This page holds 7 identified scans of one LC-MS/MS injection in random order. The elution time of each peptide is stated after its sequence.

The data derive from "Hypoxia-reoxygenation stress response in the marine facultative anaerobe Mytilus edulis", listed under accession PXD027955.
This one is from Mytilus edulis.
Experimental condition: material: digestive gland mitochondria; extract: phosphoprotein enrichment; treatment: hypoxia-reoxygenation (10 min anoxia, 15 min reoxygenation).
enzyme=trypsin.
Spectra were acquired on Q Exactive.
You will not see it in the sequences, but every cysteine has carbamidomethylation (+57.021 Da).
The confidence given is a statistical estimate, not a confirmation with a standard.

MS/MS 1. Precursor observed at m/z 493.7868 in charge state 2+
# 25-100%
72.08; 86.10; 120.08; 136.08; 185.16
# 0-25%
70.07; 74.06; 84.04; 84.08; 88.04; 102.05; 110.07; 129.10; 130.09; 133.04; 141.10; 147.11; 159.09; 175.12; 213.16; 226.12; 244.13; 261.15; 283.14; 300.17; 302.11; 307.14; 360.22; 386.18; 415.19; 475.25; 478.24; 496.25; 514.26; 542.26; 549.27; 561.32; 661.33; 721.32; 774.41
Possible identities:
1) LVLWDVNK (firm)
What each peak is:
147.11,y1 +K
261.15,y2 +N
360.22,y3 +V
475.25,y4 +D
661.33,y5 +W
774.41,y6 +L
213.16,b2 +LV
129.10,y1-H2O
130.09,y1-NH3
244.13,y2-NH3
185.16,a2
300.17,internal-LW
302.11,internal-WD
415.19,internal-LWD
72.08,V immonium
84.08,K-NH3 immonium
86.10,L/I immonium
88.04,D immonium
159.09,W immonium
Retention time: 90.8 min

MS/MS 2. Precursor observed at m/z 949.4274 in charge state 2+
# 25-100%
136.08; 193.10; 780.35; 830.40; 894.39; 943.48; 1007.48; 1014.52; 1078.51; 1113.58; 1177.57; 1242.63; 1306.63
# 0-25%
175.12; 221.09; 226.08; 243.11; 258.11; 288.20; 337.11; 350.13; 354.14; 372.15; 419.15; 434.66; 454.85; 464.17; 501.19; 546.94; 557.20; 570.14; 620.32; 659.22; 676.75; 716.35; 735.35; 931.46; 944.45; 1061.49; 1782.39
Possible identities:
1) GYENQEVALNCGQM(ox)LR (firm)
What each peak is:
175.12,y1 +R
288.20,y2 +L
620.32,y5 +GQM(ox)
780.35,y6 +C
894.39,y7 +N
1007.48,y8 +L
1078.51,y9 +A
1177.57,y10 +V
1306.63,y11 +E
221.09,b2 +GY
350.13,b3 +E
464.17,b4 +N
716.35,y6-CH4SO
943.48,y8-CH4SO
1014.52,y9-CH4SO
1061.49,y9-NH3
1113.58,y10-CH4SO
1242.63,y11-CH4SO
830.40,y14-H2O(2+)
193.10,a2
243.11,internal-NQ
258.11,internal-QE
354.14,internal-ENQ-H2O
372.15,internal-ENQ
136.08,Y immonium
Retention time: 66.3 min

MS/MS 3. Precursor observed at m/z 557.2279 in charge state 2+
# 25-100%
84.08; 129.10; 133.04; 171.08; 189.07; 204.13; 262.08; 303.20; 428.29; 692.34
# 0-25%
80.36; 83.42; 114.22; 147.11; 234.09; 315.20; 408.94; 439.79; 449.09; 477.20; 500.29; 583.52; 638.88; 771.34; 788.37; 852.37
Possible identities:
1) CTCQNM(ox)VGK (firm)
What each peak is:
147.11,y1 +K
204.13,y2 +G
303.20,y3 +V
692.34,y6 +QNM(ox)
852.37,y7 +C
262.08,b2 +CT
129.10,y1-H2O
788.37,y7-CH4SO
133.04,a1
234.09,a2
84.08,K-NH3 immonium
Retention time: 11.0 min

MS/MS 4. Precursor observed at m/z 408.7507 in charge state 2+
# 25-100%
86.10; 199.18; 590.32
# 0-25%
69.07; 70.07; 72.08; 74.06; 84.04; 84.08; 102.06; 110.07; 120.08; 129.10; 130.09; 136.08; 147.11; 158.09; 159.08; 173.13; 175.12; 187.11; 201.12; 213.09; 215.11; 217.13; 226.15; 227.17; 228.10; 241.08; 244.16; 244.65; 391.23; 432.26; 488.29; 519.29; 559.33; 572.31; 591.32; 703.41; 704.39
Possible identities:
1) LIASSIGR (firm)
What each peak is:
175.12,y1 +R
432.26,y4 +SIG
519.29,y5 +S
590.32,y6 +A
703.41,y7 +I
227.17,b2 +LI
158.09,y1-NH3
215.11,y2-NH3
572.31,y6-H2O
199.18,a2
159.08,internal-AS
173.13,internal-SI-CO
201.12,internal-SI
86.10,L/I immonium
Retention time: 39.6 min

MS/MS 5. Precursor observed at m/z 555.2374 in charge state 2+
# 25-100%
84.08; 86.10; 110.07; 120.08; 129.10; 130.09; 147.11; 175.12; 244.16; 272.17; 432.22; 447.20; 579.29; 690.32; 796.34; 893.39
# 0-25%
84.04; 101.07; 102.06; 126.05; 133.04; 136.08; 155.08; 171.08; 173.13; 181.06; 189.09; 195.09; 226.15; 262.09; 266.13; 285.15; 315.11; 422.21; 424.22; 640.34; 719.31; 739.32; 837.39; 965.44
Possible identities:
1) ESPGCFGGGNK (firm)
What each peak is:
147.11,y1 +K
432.22,y5
579.29,y6 +F
739.32,y7 +C
796.34,y8 +G
893.39,y9 +P
447.20,y9(2+)
129.10,y1-H2O
130.09,y1-NH3
102.06,a1
189.09,a2
315.11,internal-PGC
84.04,E-H2O immonium
84.08,K-NH3 immonium
120.08,F immonium
133.04,C(cam) immonium
Retention time: 25.4 min

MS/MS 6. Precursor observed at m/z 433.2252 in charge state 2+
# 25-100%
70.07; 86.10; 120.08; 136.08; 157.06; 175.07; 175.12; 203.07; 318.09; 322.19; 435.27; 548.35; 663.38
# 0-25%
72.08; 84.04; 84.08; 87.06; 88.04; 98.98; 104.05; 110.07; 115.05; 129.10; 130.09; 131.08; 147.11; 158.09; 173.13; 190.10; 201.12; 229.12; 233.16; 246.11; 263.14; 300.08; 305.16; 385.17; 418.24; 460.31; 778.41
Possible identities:
1) SDDLLFR (firm)
What each peak is:
175.12,y1 +R
322.19,y2 +F
435.27,y3 +L
548.35,y4 +L
663.38,y5 +D
778.41,y6 +D
203.07,b2 +SD
318.09,b3 +D
158.09,y1-NH3
305.16,y2-NH3
418.24,y3-NH3
300.08,b3-H2O
175.07,a2
201.12,internal-DL-CO
229.12,internal-DL
86.10,L/I immonium
88.04,D immonium
120.08,F immonium
Retention time: 78.9 min

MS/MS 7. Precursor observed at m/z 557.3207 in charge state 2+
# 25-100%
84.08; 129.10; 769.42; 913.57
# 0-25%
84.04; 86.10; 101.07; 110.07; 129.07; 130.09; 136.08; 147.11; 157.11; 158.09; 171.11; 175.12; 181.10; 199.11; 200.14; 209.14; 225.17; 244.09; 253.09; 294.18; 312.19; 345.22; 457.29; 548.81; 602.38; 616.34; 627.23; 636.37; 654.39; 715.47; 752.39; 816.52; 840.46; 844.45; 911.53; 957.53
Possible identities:
1) RLVEGVDAVR (firm)
What each peak is:
175.12,y1 +R
345.22,y3 +AV
616.34,y6 +GVD
844.45,y8 +VE
957.53,y9 +L
654.39,b6
769.42,b7 +D
840.46,b8 +A
157.11,y1-H2O
158.09,y1-NH3
752.39,b7-NH3
548.81,precursor-NH3(2+)
84.04,E-H2O immonium
86.10,L/I immonium
Probably co-isolated: AKPTLLQTIK, charge 2, m/z 556.86; its peaks: y1 147.11, b2 200.14, y5 602.38, y6 715.47, y7 816.52, y8 913.57
Retention time: 42.1 min